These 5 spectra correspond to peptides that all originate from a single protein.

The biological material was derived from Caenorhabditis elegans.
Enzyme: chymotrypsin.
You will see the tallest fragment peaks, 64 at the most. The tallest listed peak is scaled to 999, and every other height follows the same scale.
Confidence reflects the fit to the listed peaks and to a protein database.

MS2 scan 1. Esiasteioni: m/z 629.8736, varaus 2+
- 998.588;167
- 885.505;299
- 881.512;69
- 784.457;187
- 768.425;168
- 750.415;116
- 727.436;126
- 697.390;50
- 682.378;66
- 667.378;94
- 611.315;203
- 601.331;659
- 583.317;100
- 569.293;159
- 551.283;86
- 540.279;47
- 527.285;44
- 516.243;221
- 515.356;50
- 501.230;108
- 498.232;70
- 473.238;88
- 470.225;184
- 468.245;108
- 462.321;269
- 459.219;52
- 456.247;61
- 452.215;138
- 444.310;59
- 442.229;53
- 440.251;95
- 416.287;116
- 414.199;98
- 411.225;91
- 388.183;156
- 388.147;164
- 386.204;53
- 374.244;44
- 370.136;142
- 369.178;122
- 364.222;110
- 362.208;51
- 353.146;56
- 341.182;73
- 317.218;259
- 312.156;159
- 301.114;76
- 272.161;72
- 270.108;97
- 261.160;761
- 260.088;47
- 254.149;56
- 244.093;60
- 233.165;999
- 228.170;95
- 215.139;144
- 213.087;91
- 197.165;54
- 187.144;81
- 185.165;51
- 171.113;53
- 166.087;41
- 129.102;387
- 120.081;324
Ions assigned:
ion	m/z
immonium F	120.081
y(2)-H2O	171.113
a(2)	233.165
internal ITG-H2O	254.149
b(2)	261.160
internal GPD	270.108
internal ITG	272.161
internal PDV	312.156
y(3)	317.218
internal FIT	362.208
y(7)^2+	364.222
internal GPDV	369.178
b(3)	374.244
internal PDVV	411.225
y(4)	416.287
y(5)	515.356
y(7)	727.436
y(8)	784.457
y(9)	885.505
y(10)	998.588
Proposed peptides: {"LFITGPDVVKAV": "very strong, 99%"}

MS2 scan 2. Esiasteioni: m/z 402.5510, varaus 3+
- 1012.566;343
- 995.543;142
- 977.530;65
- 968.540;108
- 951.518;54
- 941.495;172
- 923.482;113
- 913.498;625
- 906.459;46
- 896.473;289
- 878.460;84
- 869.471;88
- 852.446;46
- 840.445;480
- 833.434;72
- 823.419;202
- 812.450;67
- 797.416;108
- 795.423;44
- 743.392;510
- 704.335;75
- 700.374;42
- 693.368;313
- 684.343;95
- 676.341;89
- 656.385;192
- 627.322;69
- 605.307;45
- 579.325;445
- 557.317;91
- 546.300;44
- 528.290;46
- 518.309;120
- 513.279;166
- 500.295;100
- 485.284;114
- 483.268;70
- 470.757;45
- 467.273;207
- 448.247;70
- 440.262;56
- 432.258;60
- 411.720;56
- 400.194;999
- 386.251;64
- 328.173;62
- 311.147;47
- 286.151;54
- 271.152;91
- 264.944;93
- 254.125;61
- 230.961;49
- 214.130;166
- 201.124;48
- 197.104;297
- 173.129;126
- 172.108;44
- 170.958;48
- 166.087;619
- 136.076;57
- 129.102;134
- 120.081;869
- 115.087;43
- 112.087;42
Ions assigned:
ion	m/z
immonium R-NH3	112.087
immonium F	120.081
y(1)	166.087
internal TV-CO	173.129
b(2)-NH3	197.104
internal TV	201.124
b(2)	214.130
b(3)-NH3	254.125
b(3)	271.152
internal NGR	328.173
b(4)	400.194
b(8)-H2O^2+	411.720
a(5)	485.284
b(5)	513.279
y(5)	579.325
b(6)	627.322
y(6)-NH3	676.341
b(7)	684.343
y(6)	693.368
a(8)	812.450
b(8)-NH3	823.419
b(8)	840.445
a(9)	913.498
b(9)-H2O	923.482
b(9)	941.495
Proposed peptides: {"GRGEINGRTVF": "very strong, 99%"}

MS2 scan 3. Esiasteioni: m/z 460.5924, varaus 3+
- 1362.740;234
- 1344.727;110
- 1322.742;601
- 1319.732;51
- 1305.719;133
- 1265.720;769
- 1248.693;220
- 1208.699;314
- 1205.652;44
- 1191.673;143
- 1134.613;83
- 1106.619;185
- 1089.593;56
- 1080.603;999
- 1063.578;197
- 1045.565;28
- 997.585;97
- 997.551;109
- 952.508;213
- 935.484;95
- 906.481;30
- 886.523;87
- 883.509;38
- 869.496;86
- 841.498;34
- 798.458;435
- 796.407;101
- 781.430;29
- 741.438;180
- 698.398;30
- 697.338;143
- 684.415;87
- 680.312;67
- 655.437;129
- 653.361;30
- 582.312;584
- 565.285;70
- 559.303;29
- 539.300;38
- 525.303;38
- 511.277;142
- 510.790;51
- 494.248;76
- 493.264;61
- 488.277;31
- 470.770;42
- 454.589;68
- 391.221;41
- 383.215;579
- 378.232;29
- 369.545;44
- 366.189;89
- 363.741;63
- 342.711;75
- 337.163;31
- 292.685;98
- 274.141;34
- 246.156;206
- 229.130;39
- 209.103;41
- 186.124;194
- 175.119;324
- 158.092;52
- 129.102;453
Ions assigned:
ion	m/z
y(1)-NH3	158.092
y(1)	175.119
internal GK	186.124
internal HA	209.103
y(2)-NH3	229.130
y(2)	246.156
b(6)^2+	292.685
internal AQH	337.163
y(3)-NH3	366.189
y(3)	383.215
b(8)-NH3^2+	391.221
precursor-H2O^3+	454.589
y(4)-H2O	493.264
y(4)-NH3	494.248
y(4)	511.277
b(11)-NH3^2+	559.303
y(5)-NH3	565.285
y(5)	582.312
y(12)-NH3^2+	653.361
y(6)-NH3	680.312
y(6)	697.338
b(8)-NH3	781.430
y(7)	796.407
b(8)	798.458
a(9)	841.498
b(9)	869.496
y(8)-NH3	935.484
y(8)	952.508
b(10)	997.551
y(9)-NH3	1063.578
y(9)	1080.603
a(11)	1106.619
b(11)	1134.613
y(10)-NH3	1191.673
b(12)	1205.652
y(10)	1208.699
y(11)-NH3	1248.693
y(11)	1265.720
y(12)-NH3	1305.719
y(12)	1322.742
Proposed peptides: {"GGGKKRVDAQHAR": "very strong, 99%"}

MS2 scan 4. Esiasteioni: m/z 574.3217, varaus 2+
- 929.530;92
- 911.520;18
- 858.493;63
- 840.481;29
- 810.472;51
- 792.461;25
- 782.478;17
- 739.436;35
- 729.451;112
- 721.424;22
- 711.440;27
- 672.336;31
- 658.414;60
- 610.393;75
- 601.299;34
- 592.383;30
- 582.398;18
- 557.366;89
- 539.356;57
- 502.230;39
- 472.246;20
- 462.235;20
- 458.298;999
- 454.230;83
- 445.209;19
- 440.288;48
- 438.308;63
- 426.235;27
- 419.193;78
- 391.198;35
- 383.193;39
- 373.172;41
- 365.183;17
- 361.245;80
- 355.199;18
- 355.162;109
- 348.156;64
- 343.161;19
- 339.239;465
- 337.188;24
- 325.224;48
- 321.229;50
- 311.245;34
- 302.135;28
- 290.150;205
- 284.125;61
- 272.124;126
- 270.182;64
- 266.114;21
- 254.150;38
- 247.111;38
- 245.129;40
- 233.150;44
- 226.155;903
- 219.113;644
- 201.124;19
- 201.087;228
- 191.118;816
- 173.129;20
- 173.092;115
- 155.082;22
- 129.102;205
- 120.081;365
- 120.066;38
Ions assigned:
ion	m/z
y(1)	120.066
immonium F	120.081
internal AT-H2O	155.082
internal AT	173.092
internal TV-CO	173.129
a(2)	191.118
internal AE	201.087
internal TV	201.124
b(2)	219.113
internal PK	226.155
y(2)	233.150
y(5)-H2O^2+	270.182
internal AEA	272.124
internal EAT-H2O	284.125
b(3)	290.150
internal EAT	302.135
internal VPK	325.224
internal PKI	339.239
internal FAE	348.156
y(3)	361.245
internal AEAT	373.172
a(4)	391.198
b(4)	419.193
internal VPKI	438.308
y(4)-H2O	440.288
y(4)	458.298
y(5)-H2O	539.356
y(5)	557.366
y(6)	658.414
b(7)-H2O	672.336
y(7)-H2O	711.440
y(7)	729.451
y(8)-H2O	840.481
y(8)	858.493
y(9)-H2O	911.520
y(9)	929.530
Proposed peptides: {"AFAEATVPKIT": "very strong, 99%"}

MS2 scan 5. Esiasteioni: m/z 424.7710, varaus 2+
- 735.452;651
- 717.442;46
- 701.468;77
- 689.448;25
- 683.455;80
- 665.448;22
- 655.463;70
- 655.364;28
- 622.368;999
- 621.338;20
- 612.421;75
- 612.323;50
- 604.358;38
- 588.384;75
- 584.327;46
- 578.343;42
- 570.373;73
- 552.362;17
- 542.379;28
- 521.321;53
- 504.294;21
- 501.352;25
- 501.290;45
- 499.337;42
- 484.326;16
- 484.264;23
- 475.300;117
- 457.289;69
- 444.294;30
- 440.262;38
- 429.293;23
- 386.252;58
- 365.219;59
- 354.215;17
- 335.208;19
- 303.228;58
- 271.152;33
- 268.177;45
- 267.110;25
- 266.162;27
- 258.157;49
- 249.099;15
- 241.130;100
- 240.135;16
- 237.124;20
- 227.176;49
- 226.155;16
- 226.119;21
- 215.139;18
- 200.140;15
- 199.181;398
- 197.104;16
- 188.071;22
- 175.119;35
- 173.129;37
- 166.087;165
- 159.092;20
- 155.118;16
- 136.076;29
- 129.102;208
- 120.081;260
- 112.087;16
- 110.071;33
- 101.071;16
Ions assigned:
ion	m/z
immonium R-NH3	112.087
immonium F	120.081
y(1)	166.087
a(2)	199.181
internal KA	200.140
internal IT	215.139
b(2)	227.176
y(2)	237.124
internal TR	258.157
y(3)	365.219
internal TRK	386.252
internal TRKA	457.289
b(4)	484.326
internal ITRK	499.337
y(4)-NH3	504.294
y(4)	521.321
y(5)-H2O	604.358
b(5)	612.421
y(5)	622.368
a(6)	655.463
b(6)-H2O	665.448
b(6)	683.455
y(6)-H2O	717.442
y(6)	735.452
Proposed peptides: {"IITRKAF": "very strong, 99%"}

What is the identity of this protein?
Propionyl-CoA carboxylase beta chain, mitochondrial (pccb-1, Q20676).

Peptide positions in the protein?
GGGKKRVDAQHAR (47-59), GRGEINGRTVF (106-116), LFITGPDVVKAV (219-230), AFAEATVPKIT (414-424), IITRKAF (425-431).

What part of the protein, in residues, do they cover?
The peptides cover 54 of the 536 residues, i.e. 10%.